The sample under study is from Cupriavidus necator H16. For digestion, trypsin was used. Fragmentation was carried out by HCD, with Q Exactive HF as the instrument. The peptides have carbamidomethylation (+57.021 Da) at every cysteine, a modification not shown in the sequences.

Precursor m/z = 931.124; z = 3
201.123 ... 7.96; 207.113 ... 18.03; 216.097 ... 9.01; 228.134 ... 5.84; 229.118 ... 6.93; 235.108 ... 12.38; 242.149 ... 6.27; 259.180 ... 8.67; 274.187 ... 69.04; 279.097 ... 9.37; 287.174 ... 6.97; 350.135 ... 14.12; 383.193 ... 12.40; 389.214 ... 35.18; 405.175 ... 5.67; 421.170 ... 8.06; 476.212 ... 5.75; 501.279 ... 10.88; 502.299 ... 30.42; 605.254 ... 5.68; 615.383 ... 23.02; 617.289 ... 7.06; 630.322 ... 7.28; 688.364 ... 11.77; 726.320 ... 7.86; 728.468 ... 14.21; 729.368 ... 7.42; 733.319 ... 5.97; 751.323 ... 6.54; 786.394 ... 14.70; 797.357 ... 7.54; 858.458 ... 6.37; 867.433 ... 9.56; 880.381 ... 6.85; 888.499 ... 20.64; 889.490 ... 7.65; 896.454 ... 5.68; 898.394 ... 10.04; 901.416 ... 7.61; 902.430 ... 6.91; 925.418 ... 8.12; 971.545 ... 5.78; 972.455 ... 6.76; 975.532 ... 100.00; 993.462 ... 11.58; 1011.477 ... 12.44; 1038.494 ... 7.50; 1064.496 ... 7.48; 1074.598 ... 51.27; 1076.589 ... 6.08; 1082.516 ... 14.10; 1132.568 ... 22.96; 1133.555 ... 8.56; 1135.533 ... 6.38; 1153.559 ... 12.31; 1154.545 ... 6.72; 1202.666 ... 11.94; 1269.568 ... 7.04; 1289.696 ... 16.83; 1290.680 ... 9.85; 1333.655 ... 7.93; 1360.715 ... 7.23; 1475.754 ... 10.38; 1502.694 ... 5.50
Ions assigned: 201.123 -> internal LD-CO | 207.113 -> a2 | 216.097 -> internal SQ | 228.134 -> internal QV | 229.118 -> internal LD | 235.108 -> b2 | 274.187 -> y2 | 279.097 -> internal YD | 350.135 -> internal AYD | 389.214 -> y3 | 405.175 -> b4-H2O | 421.170 -> internal AAYD | 476.212 -> b5-H2O | 502.299 -> y4 | 605.254 -> b6-H2O | 615.383 -> y5 | 728.468 -> y6 | 733.319 -> b7-H2O | 751.323 -> b7 | 880.381 -> b8-H2O | 888.499 -> y7 | 898.394 -> b8 | 975.532 -> y8 | 993.462 -> b9-H2O | 1011.477 -> b9 | 1074.598 -> y9 | 1082.516 -> b10 | 1135.533 -> b11-H2O | 1153.559 -> b11 | 1202.666 -> y10 | 1289.696 -> y11 | 1360.715 -> y12 | 1475.754 -> y13 | 1502.694 -> b14
Best match: SFTSAEQFLAAYDASQVSCLILDVR
Certainty: 99%
PTMs: only the fixed ones
Chemical formula: C123H191N31O41S
Calculated monoisotopic mass: 2790.3534 Da
Share of listed intensity explained: 70%
Cleavages seen: 18 of 24
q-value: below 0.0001
Species: Cupriavidus necator
Order taken from the database: S1-F2, T3-Q7, V24-R25